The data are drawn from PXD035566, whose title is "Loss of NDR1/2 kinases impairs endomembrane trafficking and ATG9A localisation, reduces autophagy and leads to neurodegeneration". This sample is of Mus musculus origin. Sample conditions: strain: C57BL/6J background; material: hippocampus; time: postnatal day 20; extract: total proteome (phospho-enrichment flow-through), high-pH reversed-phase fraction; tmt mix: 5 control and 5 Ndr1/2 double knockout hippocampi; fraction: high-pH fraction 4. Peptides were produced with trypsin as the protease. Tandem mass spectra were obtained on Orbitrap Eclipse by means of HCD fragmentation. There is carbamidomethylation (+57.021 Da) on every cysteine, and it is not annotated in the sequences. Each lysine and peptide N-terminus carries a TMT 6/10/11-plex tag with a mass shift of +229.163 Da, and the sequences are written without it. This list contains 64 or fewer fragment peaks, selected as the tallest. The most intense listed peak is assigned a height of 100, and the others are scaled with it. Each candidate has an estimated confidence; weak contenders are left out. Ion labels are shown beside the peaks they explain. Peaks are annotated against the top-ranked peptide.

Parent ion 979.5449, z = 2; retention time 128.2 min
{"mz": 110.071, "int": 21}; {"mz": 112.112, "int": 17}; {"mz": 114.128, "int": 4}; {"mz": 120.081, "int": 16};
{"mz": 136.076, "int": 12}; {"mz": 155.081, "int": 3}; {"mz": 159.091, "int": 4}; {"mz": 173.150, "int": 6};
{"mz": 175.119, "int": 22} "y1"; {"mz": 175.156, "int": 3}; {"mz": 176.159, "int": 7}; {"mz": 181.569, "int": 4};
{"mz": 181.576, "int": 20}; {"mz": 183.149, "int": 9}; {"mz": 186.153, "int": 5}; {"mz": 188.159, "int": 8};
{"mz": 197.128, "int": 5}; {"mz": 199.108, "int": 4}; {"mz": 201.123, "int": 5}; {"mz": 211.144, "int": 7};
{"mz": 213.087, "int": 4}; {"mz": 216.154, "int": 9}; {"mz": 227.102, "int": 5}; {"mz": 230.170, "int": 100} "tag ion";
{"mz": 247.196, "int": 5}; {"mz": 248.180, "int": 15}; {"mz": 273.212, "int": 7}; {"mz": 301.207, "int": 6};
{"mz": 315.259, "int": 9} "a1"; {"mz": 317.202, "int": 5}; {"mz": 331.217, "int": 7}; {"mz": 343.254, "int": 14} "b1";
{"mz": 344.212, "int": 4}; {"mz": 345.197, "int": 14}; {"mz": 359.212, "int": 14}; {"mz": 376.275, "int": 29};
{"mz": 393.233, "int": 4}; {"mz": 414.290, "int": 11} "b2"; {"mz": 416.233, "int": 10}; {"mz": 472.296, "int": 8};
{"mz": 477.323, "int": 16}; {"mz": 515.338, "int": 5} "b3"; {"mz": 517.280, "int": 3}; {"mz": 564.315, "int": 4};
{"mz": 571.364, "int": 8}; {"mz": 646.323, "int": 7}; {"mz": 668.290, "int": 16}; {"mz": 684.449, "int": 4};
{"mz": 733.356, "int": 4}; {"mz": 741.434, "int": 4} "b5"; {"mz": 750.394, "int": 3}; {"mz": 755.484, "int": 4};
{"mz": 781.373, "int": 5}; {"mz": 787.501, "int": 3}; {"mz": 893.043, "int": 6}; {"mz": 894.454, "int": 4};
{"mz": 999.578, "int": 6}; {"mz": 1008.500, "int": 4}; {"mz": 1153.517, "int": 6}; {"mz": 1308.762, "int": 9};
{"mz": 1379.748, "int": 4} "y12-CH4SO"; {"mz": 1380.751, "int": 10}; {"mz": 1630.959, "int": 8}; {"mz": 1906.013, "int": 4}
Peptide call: LATPELLEM[Oxidation]AQVLER 90%
Intensity explained: 28%; Backbone bonds with an ion: 5 of 14; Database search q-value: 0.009; Protein: eEF1A lysine and N-terminal methyltransferase (Mettl13, Q91YR5); Location: 659-673; Observed mass: 1957.075 Da; Order not fixed by the main ion series: P4-E5, L6-E14